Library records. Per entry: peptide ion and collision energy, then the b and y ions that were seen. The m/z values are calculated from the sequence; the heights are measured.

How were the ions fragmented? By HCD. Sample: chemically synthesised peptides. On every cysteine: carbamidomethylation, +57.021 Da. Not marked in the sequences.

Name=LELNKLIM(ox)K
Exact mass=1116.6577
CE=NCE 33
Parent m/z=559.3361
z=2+
# Peak m/z,rel_int,assignment
147.113,35,y1
243.134,100,b2
294.148,46,y2
356.218,21,b3
381.731,10,y6^2
407.232,25,y3
438.273,46,y7^2
470.261,4,b4
486.283,3,b8^2
502.794,31,y8^2
520.316,26,y4
598.356,11,b5
648.411,26,y5
711.440,26,b6
762.454,46,y6
824.524,18,b7
875.538,64,y7
971.559,5,b8
1004.581,22,y8
$$$$

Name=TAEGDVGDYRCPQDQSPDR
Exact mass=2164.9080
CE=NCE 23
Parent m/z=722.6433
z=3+
# Peak m/z,rel_int,assignment
173.092,46,b2
175.119,2,y1
302.135,18,b3
359.156,4,b4
471.717,4,y8^2
474.183,11,b5
551.733,2,y9^2
573.251,14,b6
602.289,7,y5
612.751,4,b11^2
629.783,5,y10^2
630.273,5,b7
711.315,32,y11^2
717.316,20,y6
745.300,5,b8
768.828,11,y12^2
782.820,4,b14^2
797.339,93,y13^2
846.873,34,y14^2
904.387,18,y15^2
932.898,71,y16^2
942.428,2,y8
997.419,100,y17^2
1032.937,4,y18^2
$$$$

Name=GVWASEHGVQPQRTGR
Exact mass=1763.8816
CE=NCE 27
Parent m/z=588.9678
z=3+
# Peak m/z,rel_int,assignment
157.097,6,b2
343.176,18,b3
357.704,3,y6^2
414.214,9,b4
499.778,21,y9^2
568.308,41,y10^2
632.829,24,y11^2
676.345,100,y12^2
711.863,100,y13^2
804.903,88,y14^2
$$$$

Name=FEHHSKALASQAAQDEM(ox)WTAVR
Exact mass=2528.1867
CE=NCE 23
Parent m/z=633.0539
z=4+
# Peak m/z,rel_int,assignment
175.119,16,y1
274.187,12,y2
316.679,12,y5^2
345.224,34,y3
390.197,28,y6^2
436.555,12,b12^3
446.272,69,y4
454.718,6,y7^2
460.234,9,b13^3
475.746,3,b8^2
502.920,6,b14^3
511.264,6,b9^2
512.232,6,y8^2
541.262,19,b15^3
554.780,3,b10^2
576.261,6,y9^2
584.276,19,b16^3
618.810,19,b11^2
632.352,100,y5
654.328,44,b12^2
689.847,47,b13^2
695.315,3,b18^3
728.997,6,b19^3
753.876,34,b14^2
779.387,31,y6
794.713,6,y21^3
811.390,53,b15^2
875.911,47,b16^2
908.429,9,y7
949.429,38,b17^2
1023.456,12,y8
1151.515,6,y9
$$$$

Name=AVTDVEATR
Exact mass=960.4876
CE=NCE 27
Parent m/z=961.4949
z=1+
# Peak m/z,rel_int,assignment
175.119,19,y1
276.167,3,y2
347.204,25,y3
387.187,12,b4
476.246,4,y4
486.256,6,b5
575.315,100,y5
615.298,11,b6
686.336,6,b7
690.342,5,y6
787.383,3,b8
$$$$

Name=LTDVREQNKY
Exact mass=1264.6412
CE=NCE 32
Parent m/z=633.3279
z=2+
# Peak m/z,rel_int,assignment
182.081,14,y1
215.139,47,b2
310.176,41,y2
330.166,22,b3
421.722,3,b7^2
424.219,12,y3
429.234,3,b4
468.749,67,y7^2
478.743,3,b8^2
526.262,21,y8^2
542.791,20,b9^2
576.786,52,y9^2
585.336,17,b5
681.320,4,y5
714.378,19,b6
837.421,21,y6
842.437,50,b7
936.490,32,y7
956.480,100,b8
1051.517,57,y8
1084.575,13,b9
1152.564,29,y9
$$$$

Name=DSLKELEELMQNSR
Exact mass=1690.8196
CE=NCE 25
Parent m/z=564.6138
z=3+
# Peak m/z,rel_int,assignment
175.119,6,y1
203.066,4,b2
252.630,6,y4^2
262.151,7,y2
318.150,25,y5^2
374.692,11,y6^2
376.194,31,y3
408.211,4,b7^2
439.213,2,y7^2
472.732,15,b8^2
504.252,99,y4
529.274,5,b9^2
573.288,6,b5
624.798,2,y10^2
635.293,100,y5
686.372,14,b6
688.846,4,y11^2
745.388,5,y12^2
748.377,20,y6
815.415,23,b7
877.420,10,y7
944.457,69,b8
1057.541,32,b9
1188.582,4,b10
$$$$

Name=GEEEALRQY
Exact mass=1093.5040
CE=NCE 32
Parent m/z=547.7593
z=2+
# Peak m/z,rel_int,assignment
182.081,16,y1
187.071,89,b2
310.140,6,y2
316.114,20,b3
325.685,2,y5^2
445.157,6,b4
457.222,1,b8^2
466.241,66,y3
516.194,4,b5
579.325,67,y4
629.278,1,b6
650.362,100,y5
779.405,81,y6
785.379,22,b7
908.447,81,y7
913.437,11,b8
$$$$

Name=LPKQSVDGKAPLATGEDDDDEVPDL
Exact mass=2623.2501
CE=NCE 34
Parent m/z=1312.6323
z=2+
# Peak m/z,rel_int,assignment
211.144,14,b2
247.129,14,y2
339.239,17,b3
344.182,100,y3
443.250,13,y4
467.298,23,b4
554.330,7,b5
653.398,12,b6
768.425,41,b7
825.446,9,b8
953.541,25,b9
1024.579,42,b10
1026.990,22,b20^2
1091.511,34,b21^2
1121.631,8,b11
1141.045,19,b22^2
1234.715,15,b12
1305.753,15,b13
1406.800,7,b14
$$$$

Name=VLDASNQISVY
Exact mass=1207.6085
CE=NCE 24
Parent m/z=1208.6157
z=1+
# Peak m/z,rel_int,assignment
399.224,1,b4
486.256,3,b5
600.299,6,b6
609.324,6,y5
723.367,4,y6
728.357,50,b7
810.399,3,y7
841.441,100,b8
881.436,2,y8
928.473,22,b9
996.463,2,y9
1027.542,43,b10
$$$$